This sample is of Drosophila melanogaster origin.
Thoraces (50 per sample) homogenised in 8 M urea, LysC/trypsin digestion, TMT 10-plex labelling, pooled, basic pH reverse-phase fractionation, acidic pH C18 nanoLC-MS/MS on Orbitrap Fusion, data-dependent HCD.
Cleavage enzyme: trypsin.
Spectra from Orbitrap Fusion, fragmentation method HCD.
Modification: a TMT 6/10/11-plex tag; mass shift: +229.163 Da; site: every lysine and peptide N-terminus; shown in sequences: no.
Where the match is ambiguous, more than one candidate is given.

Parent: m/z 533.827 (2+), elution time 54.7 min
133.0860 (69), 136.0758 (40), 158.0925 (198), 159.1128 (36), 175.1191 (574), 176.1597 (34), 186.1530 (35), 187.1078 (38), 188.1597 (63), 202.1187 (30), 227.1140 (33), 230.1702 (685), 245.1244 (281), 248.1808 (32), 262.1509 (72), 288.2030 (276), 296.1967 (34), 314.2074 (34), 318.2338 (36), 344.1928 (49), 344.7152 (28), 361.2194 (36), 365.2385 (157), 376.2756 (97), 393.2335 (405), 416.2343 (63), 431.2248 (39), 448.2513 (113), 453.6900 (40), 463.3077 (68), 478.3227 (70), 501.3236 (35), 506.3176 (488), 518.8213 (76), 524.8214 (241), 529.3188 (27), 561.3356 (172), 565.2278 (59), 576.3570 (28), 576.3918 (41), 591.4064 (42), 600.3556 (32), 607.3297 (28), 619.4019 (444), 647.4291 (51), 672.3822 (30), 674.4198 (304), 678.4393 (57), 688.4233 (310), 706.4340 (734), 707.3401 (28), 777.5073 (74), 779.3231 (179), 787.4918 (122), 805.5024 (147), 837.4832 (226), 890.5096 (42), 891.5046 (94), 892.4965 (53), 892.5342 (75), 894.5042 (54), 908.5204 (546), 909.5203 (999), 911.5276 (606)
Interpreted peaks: 136.08: immonium Y, 158.09: y1-NH3, 159.11: internal-SV-CO, 175.12: y1, 187.11: internal-SV, 230.17: intact tag, 245.12: y2-NH3, 262.15: y2, 296.20: internal-LLS-H2O, 314.21: internal-LLS, 344.19: y3-NH3, 361.22: y3, 365.24: a1, 393.23: b1, 431.22: y4-NH3, 448.25: y4, 478.32: a2, 506.32: b2, 524.82: prec-H2O^2, 561.34: y5, 591.41: a3, 619.40: b3, 674.42: y6, 678.44: a4, 688.42: b4-H2O, 706.43: b4, 777.51: a5, 787.49: b5-H2O, 805.50: b5, 892.53: b6
Call: YLLSVSR
Probability: 99%
Mods: only the fixed ones | Cleavages seen: 6 of 6 | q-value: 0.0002 | From protein: Elongator complex protein 2 (Elp2, Q7K4B3) | Species: Drosophila melanogaster | Order taken from the database: none